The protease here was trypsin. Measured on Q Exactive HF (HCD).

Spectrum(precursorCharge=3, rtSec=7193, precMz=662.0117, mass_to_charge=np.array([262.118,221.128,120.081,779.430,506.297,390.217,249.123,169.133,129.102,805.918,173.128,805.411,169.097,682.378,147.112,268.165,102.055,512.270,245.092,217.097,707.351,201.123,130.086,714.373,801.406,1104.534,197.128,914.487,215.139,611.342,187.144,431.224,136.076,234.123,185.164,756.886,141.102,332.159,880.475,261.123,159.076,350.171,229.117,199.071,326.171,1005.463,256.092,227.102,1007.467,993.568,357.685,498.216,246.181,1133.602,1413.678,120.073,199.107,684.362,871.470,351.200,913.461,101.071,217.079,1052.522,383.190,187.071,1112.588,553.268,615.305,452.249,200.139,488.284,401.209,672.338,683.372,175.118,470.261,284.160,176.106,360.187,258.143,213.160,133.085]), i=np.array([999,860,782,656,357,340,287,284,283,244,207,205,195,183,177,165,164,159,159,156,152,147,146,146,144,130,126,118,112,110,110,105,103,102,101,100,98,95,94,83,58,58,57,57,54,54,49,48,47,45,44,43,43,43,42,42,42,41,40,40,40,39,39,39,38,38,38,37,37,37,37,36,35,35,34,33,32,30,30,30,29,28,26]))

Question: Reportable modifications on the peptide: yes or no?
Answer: The answer is no.

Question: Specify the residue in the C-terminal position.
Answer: Residue: lysine (K).

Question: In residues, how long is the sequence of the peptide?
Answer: A total of 17 residues.

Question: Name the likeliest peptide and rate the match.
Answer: FNIPVADDQLEHVPYVK
Confidence: very strong, 99%
Also possible: n/a

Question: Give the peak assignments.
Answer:
262.118 → b2
120.081 → Imm-F
506.297 → y4
129.102 → y1-H2O
805.918 → y14^2 iso1
805.411 → y14^2
147.112 → y1
268.165 → int. PVA
102.055 → Imm-E
245.092 → b2-NH3
707.351 → y12^2
130.086 → y1-NH3
136.076 → Imm-Y
234.123 → a2
756.886 → y13^2
498.216 → int. PVADD
246.181 → y2
871.470 → y7
101.071 → Imm-Q
383.190 → int. PVAD
488.284 → y4-H2O
Probable second peptide in the scan: TFTVTEKPEVIDASELTPAVTTYK (4+), giving b2 249.123, b3 350.171, y4 512.270, y5 611.342, y6 682.378, y7 779.430, y8 880.475